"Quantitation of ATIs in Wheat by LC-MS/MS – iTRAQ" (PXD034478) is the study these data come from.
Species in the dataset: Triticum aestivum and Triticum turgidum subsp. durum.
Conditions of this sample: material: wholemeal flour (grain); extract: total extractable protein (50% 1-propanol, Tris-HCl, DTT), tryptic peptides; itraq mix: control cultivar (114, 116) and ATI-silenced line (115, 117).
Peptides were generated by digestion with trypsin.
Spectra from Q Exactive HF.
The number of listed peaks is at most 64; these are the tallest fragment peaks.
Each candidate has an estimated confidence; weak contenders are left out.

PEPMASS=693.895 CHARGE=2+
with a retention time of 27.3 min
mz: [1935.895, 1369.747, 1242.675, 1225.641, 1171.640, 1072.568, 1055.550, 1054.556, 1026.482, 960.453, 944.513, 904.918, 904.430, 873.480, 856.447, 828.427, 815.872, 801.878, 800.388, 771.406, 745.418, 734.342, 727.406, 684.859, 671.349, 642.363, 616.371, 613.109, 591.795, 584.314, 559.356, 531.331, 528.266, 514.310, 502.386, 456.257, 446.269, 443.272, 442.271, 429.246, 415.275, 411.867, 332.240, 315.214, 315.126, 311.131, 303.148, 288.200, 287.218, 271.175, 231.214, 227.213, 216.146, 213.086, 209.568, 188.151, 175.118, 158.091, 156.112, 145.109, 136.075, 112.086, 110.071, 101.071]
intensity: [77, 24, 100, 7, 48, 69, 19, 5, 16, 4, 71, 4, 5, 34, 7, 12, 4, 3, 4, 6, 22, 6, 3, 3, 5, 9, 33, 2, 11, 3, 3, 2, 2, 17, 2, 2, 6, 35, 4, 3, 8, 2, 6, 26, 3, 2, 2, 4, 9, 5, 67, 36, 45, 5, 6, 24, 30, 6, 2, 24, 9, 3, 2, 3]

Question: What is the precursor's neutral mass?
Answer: Result 1385.775 Da; calc: (m/z − 1.00728) × 2.

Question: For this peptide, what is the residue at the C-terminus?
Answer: Arginine [R].

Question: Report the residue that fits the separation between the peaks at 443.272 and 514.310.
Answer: It works out to 71.038, which fits alanine (A) (residue mass 71.037).

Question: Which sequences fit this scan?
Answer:
* [iTRAQ4plex]-AVQAQEGISALR [very strong, 99%]

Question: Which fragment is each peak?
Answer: 175.118 y1; 288.200 y2; 446.269 y4; 559.356 y5; 616.371 y6; 745.418 y7; 873.480 y8; 944.513 y9; 1072.568 y10; 1171.640 y11; 216.146 b1; 315.214 b2; 443.272 b3; 514.310 b4; 642.363 b5; 771.406 b6; 828.427 b7; 158.091 y1-17; 271.175 y2-17; 429.246 y4-17; 727.406 y7-18; 856.447 y8-17; 1054.556 y10-18; 1055.550 y10-17; 188.151 a1; 287.218 a2; 415.275 a3; 101.071 imm(Q); 112.086 imm(R-17); 145.109 whole tag

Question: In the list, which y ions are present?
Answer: y1, y2, y4, y5, y6, y7, y8, y9, y10 and y11.

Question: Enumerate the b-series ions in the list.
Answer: b1, b2, b3, b4, b5, b6 and b7.

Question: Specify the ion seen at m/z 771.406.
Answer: The ion at m/z 771.406 is b6, corresponding to the first 6 residues (AVQAQE), charge 1+.